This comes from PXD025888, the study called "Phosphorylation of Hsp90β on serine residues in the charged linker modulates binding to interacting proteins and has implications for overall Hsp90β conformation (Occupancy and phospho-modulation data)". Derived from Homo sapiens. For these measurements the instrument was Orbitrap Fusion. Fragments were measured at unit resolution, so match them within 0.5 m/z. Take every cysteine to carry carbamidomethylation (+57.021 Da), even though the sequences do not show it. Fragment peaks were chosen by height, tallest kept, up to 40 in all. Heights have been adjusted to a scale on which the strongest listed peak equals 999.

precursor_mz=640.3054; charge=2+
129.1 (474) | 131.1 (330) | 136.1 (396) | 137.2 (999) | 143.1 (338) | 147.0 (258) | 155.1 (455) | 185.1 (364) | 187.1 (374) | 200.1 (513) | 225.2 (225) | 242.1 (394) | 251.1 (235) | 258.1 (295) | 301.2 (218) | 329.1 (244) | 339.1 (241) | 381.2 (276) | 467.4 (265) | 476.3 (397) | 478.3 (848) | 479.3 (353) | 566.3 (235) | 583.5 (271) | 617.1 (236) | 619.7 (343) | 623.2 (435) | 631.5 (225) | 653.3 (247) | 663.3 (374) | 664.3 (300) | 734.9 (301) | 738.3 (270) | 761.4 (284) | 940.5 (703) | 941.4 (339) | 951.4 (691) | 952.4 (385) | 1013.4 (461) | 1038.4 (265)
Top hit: IQSSLSSAS[Phospho]PSK[Label:13C(6)15N(2)]
Estimated confidence: fair
Close rivals: IQSSLSSASPS[Phospho]K[Label:13C(6)15N(2)] [speculative]; IQSSLSS[Phospho]ASPSK[Label:13C(6)15N(2)] [speculative]
The fragments leave the site open.
Source protein: ORC ubiquitin ligase 1 (OBI1, Q5W0B1) | Location: 711-722 | Species: Homo sapiens
Marked peaks, assuming the first: 137.2 = y1-H2O; 155.1 = y1; 225.2 = b2-NH3 or y2-NH3; 242.1 = y2 or b2; 301.2 = a3; 329.1 = b3; 339.1 = y3; 467.4 = y9-H2O++; 476.3 = y9++; 566.3 = y6-H3PO4; 631.5 = precursor-H2O++; 653.3 = y7-H3PO4; 940.5 = y10-H3PO4 or b10-H3PO4; 951.4 = y9; 952.4 = y9 isotope; 1038.4 = y10 or b10